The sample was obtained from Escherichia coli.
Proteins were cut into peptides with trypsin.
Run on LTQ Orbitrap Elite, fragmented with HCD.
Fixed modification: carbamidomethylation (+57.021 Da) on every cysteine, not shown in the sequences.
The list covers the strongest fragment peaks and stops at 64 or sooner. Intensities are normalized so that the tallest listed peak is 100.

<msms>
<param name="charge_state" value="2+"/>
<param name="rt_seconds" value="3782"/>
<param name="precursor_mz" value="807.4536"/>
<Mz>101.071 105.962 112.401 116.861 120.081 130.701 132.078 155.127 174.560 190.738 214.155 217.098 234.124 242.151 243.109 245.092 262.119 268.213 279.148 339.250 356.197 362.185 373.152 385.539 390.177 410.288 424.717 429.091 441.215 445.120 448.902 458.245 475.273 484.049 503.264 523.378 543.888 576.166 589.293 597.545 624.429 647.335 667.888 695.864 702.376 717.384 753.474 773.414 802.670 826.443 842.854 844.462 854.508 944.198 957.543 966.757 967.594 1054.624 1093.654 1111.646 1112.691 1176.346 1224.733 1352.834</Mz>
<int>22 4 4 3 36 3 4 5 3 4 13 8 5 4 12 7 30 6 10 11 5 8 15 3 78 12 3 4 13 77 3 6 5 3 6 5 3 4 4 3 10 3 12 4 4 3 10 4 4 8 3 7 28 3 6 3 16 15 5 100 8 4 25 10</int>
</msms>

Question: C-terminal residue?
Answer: Lysine, K.

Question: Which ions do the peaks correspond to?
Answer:
imm Q 101.071
imm F 120.081
y1 155.127
internal-QI-CO 214.155
a2 234.124
internal-QI 242.151
internal-NQ 243.109
b2-NH3 245.092
b2 262.119
y2 268.213
y3 339.250
internal-NQI 356.197
a3 362.185
b3-NH3 373.152
b3 390.177
y4 410.288
b4 503.264
y5 523.378
y6 624.429
y13-H2O 2+ 667.888
y7 753.474
y8 854.508
y9 967.594
y10 1054.624
y11-H2O 1093.654
y11 1111.646
y12 1224.733

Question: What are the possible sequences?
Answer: FNQIGSLTETLAAIK(+8)
Chance of being right: 99%
Runners-up: none

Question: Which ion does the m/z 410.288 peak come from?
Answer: For m/z 410.288, the assignment is y4: the last 4 residues (AAIK), charge 1+.

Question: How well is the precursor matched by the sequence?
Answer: Calc. m/z 807.4531, error +0.7 ppm.

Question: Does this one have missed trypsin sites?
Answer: Zero.